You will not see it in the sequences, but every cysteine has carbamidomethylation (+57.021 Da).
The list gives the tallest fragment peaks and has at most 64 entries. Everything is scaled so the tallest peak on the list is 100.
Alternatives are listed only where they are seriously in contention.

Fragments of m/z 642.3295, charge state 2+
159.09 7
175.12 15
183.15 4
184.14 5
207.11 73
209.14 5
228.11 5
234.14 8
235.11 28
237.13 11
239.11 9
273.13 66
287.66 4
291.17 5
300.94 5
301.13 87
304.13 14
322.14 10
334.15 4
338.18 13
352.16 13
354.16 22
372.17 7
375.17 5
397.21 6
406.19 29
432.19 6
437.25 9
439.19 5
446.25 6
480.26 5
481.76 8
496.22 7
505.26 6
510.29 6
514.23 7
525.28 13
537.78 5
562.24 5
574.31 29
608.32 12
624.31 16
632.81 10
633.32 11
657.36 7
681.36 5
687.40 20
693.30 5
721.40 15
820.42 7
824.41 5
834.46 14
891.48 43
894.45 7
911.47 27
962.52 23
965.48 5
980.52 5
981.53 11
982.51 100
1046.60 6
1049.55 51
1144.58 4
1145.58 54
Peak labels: 175.12 y1; 207.11 a2; 235.11 b2; 304.13 b3-H2O; 322.14 b3; 338.18 y2; 375.17 b4-H2O; 432.19 b5-H2O; 437.25 y3; 446.25 y7++; 481.76 y8++; 525.28 y9++; 574.31 y4; 687.40 y5; 834.46 y6; 891.48 y7; 962.52 y8; 1049.55 y9
Proposed sequence: SFSAGFIHVYR (confidence 0.99)
Modified residues: none
Chemical formula: C61H86N16O15
Monoisotopic mass: 1282.6459 Da
Precursor error: -1.1 ppm
Explained intensity: 37%
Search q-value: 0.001
Measured neutral mass: 1282.644 Da

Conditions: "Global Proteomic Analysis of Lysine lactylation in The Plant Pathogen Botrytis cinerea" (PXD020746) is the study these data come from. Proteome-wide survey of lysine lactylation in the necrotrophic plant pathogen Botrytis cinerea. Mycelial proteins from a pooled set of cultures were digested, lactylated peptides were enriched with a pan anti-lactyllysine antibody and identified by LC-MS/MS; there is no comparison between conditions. Digested with trypsin. Spectra were recorded on Q Exactive HF using HCD fragmentation.